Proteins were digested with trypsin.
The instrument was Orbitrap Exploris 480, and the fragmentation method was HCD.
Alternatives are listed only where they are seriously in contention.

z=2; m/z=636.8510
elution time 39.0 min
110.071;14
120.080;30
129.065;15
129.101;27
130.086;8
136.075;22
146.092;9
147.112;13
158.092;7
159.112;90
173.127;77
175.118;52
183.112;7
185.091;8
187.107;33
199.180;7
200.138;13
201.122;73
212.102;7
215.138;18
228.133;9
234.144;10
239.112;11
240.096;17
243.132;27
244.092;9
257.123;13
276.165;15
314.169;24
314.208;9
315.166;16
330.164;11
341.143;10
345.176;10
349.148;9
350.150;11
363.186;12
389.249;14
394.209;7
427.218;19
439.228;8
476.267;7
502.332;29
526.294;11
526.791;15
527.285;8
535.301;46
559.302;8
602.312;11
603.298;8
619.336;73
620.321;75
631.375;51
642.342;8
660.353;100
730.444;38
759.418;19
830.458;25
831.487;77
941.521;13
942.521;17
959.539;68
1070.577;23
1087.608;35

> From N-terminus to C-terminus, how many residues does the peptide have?
12 residues long.

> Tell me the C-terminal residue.
Lysine (K)

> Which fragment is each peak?
y1 +K: 147.11
y2 +S: 234.14
y3 +E: 363.19
y4 +I: 476.27
y6 +PS: 660.35
y7 +V: 759.42
y8 +A: 830.46
b2 +SL: 201.12
b3 +L: 314.21
y1-18: 129.10
y1-17: 130.09
y3-18: 345.18
y6-18: 642.34
b2-18: 183.11
a2: 173.13
internal-LEA: 314.17
internal-SIE: 330.16
internal-PSIE: 427.22

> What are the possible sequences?
SLLEAVPSIESK
Certainty: 99%
Alternatives: n/a

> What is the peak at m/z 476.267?
The identity of the m/z 476.267 peak is y4: the last 4 residues (IESK), charge 1+.

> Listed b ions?
b2 and b3.

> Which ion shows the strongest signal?
m/z 660.353 = y6; the last 6 residues (PSIESK), charge 1+.

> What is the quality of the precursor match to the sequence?
We calculate m/z 636.8559, so the error is -7.7 ppm.